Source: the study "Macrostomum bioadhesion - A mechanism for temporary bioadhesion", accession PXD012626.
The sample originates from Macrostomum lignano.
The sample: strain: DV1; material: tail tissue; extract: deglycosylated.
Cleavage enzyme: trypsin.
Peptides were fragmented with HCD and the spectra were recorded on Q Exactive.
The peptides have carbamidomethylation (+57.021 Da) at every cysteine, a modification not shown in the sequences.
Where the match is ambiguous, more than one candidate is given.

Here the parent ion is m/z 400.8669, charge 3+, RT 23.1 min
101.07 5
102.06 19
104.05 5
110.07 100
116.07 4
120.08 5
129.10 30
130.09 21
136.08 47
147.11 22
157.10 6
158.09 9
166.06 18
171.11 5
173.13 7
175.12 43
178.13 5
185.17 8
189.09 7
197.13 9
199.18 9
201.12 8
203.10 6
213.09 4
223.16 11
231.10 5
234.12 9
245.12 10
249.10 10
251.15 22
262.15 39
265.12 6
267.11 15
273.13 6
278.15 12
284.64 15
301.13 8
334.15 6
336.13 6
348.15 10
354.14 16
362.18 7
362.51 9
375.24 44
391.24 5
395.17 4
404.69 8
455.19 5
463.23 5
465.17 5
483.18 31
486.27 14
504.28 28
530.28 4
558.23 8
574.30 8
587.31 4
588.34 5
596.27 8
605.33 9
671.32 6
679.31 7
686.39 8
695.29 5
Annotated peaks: 102.06 -> imm. E, 110.07 -> imm. H, 158.09 -> y1-NH3+, 173.13 -> int(IS-CO), 175.12 -> y1+, 189.09 -> a2+, 201.12 -> int(IS), 203.10 -> int(TE-CO), 213.09 -> int(TE-H2O), 231.10 -> int(TE), 245.12 -> y2-NH3+, 249.10 -> int(EH-H2O), 262.15 -> y2+, 267.11 -> int(EH), 336.13 -> b3-H2O+, 354.14 -> b3+, 375.24 -> y3+, 455.19 -> a4+, 465.17 -> b4-H2O+, 483.18 -> b4+, 486.27 -> y4-H2O+, 504.28 -> y4+, 587.31 -> y5-H2O+, 596.27 -> b5+, 605.33 -> y5+, 679.31 -> b6-H2O+
Candidates:
  SEHEITEISR, probability 99%
Modified residues: none | Formula: C49H81N15O20 | Calculated mass: 1199.5782 Da | Error: +0.5 ppm | Explained intensity: 54% | Bond coverage: 7 of 9 | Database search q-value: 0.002 | Precursor neutral mass: 1199.579 Da | Residues whose order the peaks leave open: S1-H3